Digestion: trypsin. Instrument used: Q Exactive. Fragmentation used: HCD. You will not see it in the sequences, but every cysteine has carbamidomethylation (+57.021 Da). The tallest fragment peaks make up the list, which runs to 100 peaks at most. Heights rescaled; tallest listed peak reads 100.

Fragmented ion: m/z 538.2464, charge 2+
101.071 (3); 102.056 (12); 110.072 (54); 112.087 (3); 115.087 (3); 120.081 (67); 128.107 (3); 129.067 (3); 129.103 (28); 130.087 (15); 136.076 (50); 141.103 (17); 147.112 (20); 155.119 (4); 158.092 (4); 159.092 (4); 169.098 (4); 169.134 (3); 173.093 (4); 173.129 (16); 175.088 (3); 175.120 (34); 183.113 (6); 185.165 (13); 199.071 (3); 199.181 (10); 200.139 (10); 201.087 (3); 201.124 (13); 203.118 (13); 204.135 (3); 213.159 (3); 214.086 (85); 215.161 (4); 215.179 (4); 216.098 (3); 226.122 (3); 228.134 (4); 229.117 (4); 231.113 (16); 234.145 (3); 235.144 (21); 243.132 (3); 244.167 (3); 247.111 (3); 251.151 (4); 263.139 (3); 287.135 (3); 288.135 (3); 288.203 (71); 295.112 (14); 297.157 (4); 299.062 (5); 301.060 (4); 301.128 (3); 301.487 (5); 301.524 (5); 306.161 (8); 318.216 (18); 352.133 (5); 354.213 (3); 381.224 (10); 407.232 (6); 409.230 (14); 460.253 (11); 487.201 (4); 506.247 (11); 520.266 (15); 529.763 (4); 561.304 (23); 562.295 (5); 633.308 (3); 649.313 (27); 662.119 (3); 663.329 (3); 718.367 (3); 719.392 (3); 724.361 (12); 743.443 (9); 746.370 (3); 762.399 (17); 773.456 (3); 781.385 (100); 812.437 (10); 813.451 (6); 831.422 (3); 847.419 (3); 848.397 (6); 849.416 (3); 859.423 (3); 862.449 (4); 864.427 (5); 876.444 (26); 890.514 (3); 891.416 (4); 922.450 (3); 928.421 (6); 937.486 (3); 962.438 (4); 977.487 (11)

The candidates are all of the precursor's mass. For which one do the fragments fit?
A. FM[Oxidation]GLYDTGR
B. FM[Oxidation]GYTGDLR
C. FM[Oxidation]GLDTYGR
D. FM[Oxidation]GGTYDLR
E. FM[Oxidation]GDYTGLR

Final answer: B, FM[Oxidation]GYTGDLR. Matches among the b and y ions: 6 for A, 9 for B, 6 for C, 7 for D and 7 for E.

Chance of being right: 99%
Marked peaks:
imm. R-NH3	112.09
imm. F	120.08
imm. Y	136.08
y1-NH3	158.09
y1	175.12
b2-CH4SO	231.11
b3-CH4SO	288.14
y2	288.20
b2	295.11
b3	352.13
y4	460.25
parent-CH4SO^2	506.25
y5	561.30
y6	724.36
y7	781.39
y8-CH4SO	864.43
y8	928.42